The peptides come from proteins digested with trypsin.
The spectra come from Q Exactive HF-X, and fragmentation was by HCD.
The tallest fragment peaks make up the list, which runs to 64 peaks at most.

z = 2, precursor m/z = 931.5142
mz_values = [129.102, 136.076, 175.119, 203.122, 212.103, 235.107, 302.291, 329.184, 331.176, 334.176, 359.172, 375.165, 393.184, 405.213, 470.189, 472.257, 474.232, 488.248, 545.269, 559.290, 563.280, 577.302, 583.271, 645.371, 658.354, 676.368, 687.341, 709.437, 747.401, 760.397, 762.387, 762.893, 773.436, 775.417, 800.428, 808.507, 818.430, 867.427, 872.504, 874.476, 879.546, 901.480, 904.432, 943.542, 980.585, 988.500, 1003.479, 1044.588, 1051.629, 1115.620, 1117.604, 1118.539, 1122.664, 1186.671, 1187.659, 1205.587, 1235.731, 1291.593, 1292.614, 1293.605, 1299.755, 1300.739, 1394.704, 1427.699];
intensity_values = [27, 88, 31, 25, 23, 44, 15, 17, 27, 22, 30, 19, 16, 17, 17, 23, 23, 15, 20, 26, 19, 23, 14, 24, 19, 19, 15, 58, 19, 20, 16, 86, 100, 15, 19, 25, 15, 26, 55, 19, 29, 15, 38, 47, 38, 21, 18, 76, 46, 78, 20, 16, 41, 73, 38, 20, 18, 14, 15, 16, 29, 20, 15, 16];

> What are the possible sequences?
YAVASALAATAVPALVM[Oxidation]AR
How sure: 0.99

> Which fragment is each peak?
136.076 Y immonium | 175.119 y1 | 235.107 b2 | 329.184 int AVAS | 334.176 b3 | 393.184 y3 | 405.213 b4 | 474.232 b5-H2O | 545.269 b6-H2O | 563.280 b6 | 658.354 b7-H2O | 676.368 b7 | 709.437 y7-CH4SO | 747.401 b8 | 773.436 y7 | 800.428 b9-H2O | 808.507 y8-CH4SO | 818.430 b9 | 872.504 y8 | 879.546 y9-CH4SO | 901.480 b10-H2O | 943.542 y9 | 980.585 y10-CH4SO | 1044.588 y10 | 1051.629 y11-CH4SO | 1115.620 y11 | 1122.664 y12-CH4SO | 1186.671 y12 | 1299.755 y13
Looks chimeric with: PGGFISQLVSTYM[Oxidation]TSSEDLDAEAAKR, 3+, precursor 930.45. Ions: 212.103 b3 | 359.172 b4 | 472.257 b5 | 559.290 b6 | 645.371 y6 | 760.397 y7 | 988.500 y9